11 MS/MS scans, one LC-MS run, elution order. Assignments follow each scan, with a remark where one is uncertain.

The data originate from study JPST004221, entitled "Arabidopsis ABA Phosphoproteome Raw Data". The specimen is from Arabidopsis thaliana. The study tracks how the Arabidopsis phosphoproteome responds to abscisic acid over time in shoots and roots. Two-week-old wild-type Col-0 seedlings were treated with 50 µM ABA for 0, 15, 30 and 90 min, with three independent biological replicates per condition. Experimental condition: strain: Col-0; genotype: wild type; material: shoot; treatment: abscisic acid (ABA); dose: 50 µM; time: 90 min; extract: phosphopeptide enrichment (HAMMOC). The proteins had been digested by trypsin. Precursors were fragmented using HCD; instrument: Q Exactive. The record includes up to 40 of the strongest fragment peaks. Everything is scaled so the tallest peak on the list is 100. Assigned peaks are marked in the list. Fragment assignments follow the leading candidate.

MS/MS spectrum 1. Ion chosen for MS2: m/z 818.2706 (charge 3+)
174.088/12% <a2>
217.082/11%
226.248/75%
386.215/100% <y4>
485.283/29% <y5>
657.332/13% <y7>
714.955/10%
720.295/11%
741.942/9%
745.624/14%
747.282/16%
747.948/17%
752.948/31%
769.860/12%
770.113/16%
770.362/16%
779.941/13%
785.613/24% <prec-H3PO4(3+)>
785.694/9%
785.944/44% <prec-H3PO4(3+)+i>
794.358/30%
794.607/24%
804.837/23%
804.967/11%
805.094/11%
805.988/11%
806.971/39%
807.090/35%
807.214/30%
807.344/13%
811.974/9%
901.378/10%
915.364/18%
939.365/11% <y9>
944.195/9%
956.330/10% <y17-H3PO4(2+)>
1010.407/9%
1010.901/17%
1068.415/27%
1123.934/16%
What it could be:
* NSQNS[Phospho]C[Carbamidomethyl]RSS[Phospho]GEM[Oxidation]S[Phospho]DGDVPGGR	25%
* NSQNS[Phospho]C[Carbamidomethyl]RS[Phospho]SGEM[Oxidation]S[Phospho]DGDVPGGR	25%
* NSQNSC[Carbamidomethyl]RS[Phospho]S[Phospho]GEM[Oxidation]S[Phospho]DGDVPGGR	15%
* NS[Phospho]QNS[Phospho]C[Carbamidomethyl]RSSGEM[Oxidation]S[Phospho]DGDVPGGR	5%

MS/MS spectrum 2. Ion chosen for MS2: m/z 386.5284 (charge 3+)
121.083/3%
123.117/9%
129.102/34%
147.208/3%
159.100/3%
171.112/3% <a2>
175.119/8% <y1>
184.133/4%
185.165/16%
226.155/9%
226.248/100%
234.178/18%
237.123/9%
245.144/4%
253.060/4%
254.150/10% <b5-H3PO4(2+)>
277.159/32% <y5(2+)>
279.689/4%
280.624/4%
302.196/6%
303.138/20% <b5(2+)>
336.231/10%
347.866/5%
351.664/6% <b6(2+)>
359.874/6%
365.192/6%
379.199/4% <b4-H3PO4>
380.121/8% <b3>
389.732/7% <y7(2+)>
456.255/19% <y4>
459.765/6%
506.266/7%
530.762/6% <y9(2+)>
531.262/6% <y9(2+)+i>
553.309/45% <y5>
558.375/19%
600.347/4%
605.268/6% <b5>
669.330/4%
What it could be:
* PTT[Phospho]PKPPSPR	50%
* PT[Phospho]TPKPPSPR	50%

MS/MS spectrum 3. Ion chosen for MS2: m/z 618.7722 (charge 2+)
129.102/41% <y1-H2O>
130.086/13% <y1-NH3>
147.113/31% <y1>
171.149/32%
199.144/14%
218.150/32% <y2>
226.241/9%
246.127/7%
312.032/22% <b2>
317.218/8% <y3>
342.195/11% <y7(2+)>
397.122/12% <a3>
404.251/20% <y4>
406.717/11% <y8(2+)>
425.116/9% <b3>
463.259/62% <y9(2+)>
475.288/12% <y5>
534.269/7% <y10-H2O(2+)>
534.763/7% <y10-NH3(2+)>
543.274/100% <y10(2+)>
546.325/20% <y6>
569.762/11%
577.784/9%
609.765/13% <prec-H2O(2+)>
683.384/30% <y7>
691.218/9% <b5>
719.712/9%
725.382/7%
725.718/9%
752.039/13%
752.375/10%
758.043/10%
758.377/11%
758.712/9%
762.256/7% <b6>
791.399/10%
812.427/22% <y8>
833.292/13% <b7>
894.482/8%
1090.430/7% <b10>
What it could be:
* C[Trioxidation]C[Carbamidomethyl]LEHAASVAK	90%
Calculated monoisotopic mass: 1235.5275 Da | Mass error: +1.9 ppm | Explained intensity: 75% | Bond coverage: 10 of 10 | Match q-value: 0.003 | Residues whose order the peaks leave open: none

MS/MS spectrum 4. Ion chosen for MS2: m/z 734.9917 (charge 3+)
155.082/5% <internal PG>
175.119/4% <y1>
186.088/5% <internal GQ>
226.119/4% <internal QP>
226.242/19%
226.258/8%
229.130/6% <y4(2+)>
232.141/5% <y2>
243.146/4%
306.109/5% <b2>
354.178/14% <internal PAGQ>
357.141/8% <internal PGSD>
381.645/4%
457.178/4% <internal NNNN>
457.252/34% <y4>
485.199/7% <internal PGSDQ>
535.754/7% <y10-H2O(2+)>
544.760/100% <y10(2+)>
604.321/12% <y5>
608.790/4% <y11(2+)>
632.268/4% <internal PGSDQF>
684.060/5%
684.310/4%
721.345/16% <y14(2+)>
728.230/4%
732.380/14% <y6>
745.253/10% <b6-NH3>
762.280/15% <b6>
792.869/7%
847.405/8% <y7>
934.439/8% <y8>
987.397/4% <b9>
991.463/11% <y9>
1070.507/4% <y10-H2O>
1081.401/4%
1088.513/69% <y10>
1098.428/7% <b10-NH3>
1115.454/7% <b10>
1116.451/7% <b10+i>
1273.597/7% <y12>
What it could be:
* DW[Trp->Kynurenin]NNNNPAGQPGSDQFPQGR	85%
Calculated monoisotopic mass: 2201.9475 Da | Mass error: +2.6 ppm | Explained intensity: 87% | Bond coverage: 13 of 19 | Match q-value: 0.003 | Residues whose order the peaks leave open: D1-W2, P7-A8, P17-Q18

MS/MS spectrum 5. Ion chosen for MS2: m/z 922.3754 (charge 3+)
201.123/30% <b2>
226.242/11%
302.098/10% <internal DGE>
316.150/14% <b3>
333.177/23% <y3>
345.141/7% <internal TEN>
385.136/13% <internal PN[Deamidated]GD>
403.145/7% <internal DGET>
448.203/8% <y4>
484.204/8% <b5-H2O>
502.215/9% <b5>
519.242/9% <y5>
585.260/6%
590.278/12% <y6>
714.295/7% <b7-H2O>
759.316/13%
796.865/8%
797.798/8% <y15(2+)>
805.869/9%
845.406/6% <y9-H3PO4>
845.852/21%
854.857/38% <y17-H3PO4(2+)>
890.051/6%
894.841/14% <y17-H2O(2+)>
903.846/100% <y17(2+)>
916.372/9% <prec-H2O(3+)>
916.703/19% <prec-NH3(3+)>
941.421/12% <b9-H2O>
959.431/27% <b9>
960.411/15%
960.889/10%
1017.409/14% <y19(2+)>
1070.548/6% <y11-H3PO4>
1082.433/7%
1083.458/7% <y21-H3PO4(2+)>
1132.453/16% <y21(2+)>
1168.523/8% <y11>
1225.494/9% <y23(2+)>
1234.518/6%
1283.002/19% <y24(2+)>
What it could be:
* TVDGETENLPN[Deamidated]GDSS[Phospho]PKS[Phospho]SVAADGEK	90%
Calculated monoisotopic mass: 2764.1001 Da | Mass error: +1.5 ppm | Explained intensity: 80% | Bond coverage: 11 of 25 | Residues whose order the peaks leave open: T1-V2, G4-E5, T6-E7, N8-L9, P10-N11, G12-S15, P16-V20, G24-K26

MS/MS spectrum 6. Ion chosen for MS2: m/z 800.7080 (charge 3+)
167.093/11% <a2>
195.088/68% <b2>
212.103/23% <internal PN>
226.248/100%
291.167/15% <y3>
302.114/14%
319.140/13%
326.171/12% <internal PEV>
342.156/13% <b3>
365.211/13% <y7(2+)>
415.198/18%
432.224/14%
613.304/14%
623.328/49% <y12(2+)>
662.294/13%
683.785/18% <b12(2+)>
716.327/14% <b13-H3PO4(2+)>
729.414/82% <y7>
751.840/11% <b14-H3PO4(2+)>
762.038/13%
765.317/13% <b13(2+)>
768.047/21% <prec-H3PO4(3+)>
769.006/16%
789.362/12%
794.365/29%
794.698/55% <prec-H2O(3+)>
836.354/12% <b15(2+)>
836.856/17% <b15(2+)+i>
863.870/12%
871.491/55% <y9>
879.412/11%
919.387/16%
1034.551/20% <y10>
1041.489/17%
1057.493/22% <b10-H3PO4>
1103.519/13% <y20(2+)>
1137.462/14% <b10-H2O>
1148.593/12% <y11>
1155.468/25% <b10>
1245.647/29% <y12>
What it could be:
* GHFLKTS[Phospho]C[Carbamidomethyl]GSPNYAAPEVISGK	55%
* GHFLKT[Phospho]SC[Carbamidomethyl]GSPNYAAPEVISGK	25%
* GHFLKTSC[Carbamidomethyl]GS[Phospho]PNYAAPEVISGK	5%

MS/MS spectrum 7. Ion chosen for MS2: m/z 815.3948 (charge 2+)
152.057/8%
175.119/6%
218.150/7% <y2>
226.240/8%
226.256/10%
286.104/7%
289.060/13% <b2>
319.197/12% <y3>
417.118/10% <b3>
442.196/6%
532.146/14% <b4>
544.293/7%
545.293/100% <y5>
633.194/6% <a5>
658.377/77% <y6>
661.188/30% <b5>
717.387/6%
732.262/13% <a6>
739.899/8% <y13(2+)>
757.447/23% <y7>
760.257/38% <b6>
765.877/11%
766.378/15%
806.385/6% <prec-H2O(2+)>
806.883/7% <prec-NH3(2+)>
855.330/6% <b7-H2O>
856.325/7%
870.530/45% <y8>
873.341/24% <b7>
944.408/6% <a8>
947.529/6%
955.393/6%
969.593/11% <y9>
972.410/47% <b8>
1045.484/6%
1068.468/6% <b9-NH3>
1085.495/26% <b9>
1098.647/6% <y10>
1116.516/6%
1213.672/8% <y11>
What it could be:
* C[Trioxidation]HQDEVLVLPETAK	90%
Calculated monoisotopic mass: 1628.7716 Da | Mass error: +2.1 ppm | Explained intensity: 83% | Bond coverage: 11 of 13 | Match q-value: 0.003 | Protein's organism: Arabidopsis thaliana | Residues whose order the peaks leave open: P10-E11, A13-K14

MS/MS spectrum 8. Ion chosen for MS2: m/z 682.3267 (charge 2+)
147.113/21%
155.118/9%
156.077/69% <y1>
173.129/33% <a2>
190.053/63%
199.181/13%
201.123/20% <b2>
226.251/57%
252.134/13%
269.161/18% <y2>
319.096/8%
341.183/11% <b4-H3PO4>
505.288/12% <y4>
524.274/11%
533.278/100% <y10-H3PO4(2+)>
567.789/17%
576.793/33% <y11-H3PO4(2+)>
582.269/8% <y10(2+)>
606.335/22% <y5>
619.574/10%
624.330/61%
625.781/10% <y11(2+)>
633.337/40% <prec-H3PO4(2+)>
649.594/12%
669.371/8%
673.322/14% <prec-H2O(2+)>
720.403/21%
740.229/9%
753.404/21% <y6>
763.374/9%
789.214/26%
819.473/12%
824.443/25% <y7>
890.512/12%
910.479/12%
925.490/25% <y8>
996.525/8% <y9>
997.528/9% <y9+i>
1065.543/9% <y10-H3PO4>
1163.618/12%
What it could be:
* ISS[Phospho]ATAFTHVLH	99%
Calculated monoisotopic mass: 1362.6333 Da | Mass error: +4.1 ppm | Explained intensity: 54% | Bond coverage: 10 of 11 | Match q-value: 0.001 | Termini: one end was not made by the enzyme | Residues whose order the peaks leave open: H9-V10

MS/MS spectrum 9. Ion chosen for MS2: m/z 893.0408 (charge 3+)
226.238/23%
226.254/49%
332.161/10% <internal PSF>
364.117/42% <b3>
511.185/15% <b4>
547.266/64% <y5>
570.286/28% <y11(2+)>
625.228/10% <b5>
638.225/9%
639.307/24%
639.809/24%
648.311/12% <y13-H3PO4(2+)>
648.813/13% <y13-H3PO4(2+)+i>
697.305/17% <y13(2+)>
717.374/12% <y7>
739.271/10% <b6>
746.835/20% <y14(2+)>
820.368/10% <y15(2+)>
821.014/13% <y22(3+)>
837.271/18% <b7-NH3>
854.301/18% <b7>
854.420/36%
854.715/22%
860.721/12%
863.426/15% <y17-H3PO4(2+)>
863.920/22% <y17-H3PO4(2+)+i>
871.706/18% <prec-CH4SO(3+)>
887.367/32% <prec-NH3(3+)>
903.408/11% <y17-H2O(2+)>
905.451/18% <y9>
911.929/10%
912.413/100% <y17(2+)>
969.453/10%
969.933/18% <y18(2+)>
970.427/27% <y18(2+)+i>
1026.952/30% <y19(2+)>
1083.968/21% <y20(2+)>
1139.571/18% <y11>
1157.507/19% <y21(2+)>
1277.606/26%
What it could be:
* TDM[Oxidation]FNNDPSFVSS[Phospho]PHSTGIPGSMR	75%
* TDM[Oxidation]FNNDPSFVS[Phospho]SPHSTGIPGSMR	20%

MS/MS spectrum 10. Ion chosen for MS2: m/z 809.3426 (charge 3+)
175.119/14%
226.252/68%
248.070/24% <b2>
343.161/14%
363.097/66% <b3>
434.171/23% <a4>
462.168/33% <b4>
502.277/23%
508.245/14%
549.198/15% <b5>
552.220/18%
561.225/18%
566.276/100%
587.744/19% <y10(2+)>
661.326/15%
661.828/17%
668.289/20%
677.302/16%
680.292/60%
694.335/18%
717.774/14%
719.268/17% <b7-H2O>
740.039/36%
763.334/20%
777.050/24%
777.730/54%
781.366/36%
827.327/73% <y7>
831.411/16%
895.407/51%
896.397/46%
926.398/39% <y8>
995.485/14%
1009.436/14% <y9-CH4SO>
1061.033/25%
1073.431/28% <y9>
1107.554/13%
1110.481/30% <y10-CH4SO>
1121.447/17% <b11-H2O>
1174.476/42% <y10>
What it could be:
* C[Carbamidomethyl]SDVSSTIDSSLTM[Oxidation]VM[Dioxidation]GDDMVK	20%
* C[Carbamidomethyl]SDVSSTIDSSLTM[Dioxidation]VMGDDM[Oxidation]VK	10%
* C[Carbamidomethyl]SDVSSTIDSSLTMVM[Dioxidation]GDDM[Oxidation]VK	5%

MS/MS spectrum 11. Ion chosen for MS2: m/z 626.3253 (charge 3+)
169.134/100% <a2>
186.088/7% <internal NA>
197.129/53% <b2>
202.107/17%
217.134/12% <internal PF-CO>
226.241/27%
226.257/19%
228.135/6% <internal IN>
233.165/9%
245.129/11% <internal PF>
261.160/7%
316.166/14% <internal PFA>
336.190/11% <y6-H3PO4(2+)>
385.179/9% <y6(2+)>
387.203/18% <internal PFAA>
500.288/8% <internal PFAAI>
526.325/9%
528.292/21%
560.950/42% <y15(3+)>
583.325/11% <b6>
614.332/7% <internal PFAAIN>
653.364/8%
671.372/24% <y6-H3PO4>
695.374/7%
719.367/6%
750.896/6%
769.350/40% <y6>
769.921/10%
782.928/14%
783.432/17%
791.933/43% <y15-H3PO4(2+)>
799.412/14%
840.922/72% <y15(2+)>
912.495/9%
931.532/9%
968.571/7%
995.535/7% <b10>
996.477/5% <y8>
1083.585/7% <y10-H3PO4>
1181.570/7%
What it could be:
* PVPFAAINANLPETS[Phospho]KK	75%
* PVPFAAINANLPET[Phospho]SKK	15%